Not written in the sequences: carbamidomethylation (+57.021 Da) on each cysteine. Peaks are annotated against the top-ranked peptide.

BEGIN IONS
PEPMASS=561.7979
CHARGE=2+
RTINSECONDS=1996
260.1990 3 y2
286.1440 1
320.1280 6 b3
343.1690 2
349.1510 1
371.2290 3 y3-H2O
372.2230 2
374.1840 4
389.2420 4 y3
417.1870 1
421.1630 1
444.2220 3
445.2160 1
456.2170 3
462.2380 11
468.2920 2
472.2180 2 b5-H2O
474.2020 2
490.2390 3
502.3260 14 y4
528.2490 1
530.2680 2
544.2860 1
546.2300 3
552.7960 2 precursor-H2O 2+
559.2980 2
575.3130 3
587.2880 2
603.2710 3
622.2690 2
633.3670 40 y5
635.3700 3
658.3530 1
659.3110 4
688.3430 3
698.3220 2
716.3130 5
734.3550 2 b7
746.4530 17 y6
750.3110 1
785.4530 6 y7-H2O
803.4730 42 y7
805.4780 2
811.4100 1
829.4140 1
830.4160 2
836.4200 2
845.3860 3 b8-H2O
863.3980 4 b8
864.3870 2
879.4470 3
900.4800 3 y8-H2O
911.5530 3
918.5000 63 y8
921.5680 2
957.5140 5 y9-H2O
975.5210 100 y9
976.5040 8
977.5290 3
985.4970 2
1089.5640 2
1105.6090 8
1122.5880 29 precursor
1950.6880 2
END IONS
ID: FGDGLMLELK
Confidence in the match: 99%
Runners-up: none close
Formula: C51H83N11O15S

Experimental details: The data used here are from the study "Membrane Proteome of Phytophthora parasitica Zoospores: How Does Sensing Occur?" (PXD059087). The specimen is from Phytophthora nicotianae. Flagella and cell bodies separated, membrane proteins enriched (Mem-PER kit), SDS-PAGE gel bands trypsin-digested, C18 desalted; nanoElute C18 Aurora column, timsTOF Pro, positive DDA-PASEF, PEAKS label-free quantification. Experimental condition: material: zoospore flagella membrane fraction; time: zoospore stage; medium: V8 liquid medium, then 2% water agar for 7 days, zoospores released in water; extract: membrane-enriched (Mem-PER), SDS-PAGE gel band in-gel tryptic digest. Proteins were digested with trypsin. The spectra were recorded on timsTOF Pro.